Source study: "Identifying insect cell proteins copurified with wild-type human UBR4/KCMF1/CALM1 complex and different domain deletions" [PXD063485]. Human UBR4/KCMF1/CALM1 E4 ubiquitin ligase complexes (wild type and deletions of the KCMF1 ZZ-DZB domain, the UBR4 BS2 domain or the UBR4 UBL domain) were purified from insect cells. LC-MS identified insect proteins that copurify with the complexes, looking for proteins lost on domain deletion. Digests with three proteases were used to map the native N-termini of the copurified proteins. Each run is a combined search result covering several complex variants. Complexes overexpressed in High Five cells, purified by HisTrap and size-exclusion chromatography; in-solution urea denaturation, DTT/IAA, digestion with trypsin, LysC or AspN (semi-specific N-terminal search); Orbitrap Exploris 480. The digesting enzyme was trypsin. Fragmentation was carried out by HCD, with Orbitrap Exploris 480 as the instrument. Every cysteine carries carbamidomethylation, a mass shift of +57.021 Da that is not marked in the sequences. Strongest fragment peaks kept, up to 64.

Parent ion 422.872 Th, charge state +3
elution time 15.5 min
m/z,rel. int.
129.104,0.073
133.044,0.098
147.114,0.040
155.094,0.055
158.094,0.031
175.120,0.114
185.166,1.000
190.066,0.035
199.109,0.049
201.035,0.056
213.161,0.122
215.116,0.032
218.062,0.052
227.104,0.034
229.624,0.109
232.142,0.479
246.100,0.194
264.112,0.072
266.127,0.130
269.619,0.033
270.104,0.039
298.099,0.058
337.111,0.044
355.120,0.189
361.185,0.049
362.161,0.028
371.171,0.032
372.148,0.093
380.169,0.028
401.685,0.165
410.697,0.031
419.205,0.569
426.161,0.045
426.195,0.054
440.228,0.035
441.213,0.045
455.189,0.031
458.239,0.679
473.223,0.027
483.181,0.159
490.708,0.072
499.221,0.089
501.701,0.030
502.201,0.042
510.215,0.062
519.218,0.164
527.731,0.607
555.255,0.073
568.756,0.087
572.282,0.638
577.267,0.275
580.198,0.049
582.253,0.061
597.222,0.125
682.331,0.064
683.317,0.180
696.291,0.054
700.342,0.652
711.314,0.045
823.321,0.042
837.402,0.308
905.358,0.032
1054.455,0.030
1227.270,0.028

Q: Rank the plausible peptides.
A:
1. LVGCHQNPEGR: 0.99

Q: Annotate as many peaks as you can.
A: {"imm. C(cam)": 133.044, "y1-NH3": 158.094, "y1": 175.120, "a2": 185.166, "GC-CO internal": 190.066, "PE-CO internal": 199.109, "b2": 213.161, "y2-NH3": 215.116, "GC internal": 218.062, "PE internal": 227.104, "y4++": 229.624, "y2": 232.142, "HQ internal": 266.127, "CH-CO internal": 270.104, "CH internal": 298.099, "GCH internal": 355.120, "y3": 361.185, "HQN internal": 380.169, "y7++": 419.205, "CHQ internal": 426.161, "y4-H2O": 440.228, "y4-NH3": 441.213, "y4": 458.239, "GCHQ internal": 483.181, "y8-NH3++": 490.708, "y8++": 499.221, "y9-NH3++": 519.218, "y9++": 527.731, "y5-NH3": 555.255, "y10-NH3++": 568.756, "y5": 572.282, "y10++": 577.267, "y6-H2O": 682.331, "y6-NH3": 683.317, "y6": 700.342, "y7": 837.402, "y9": 1054.455}

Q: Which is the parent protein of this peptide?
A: non-specific protein-tyrosine kinase (LOC113495033, A0A7E5VM51), residues 394 to 404.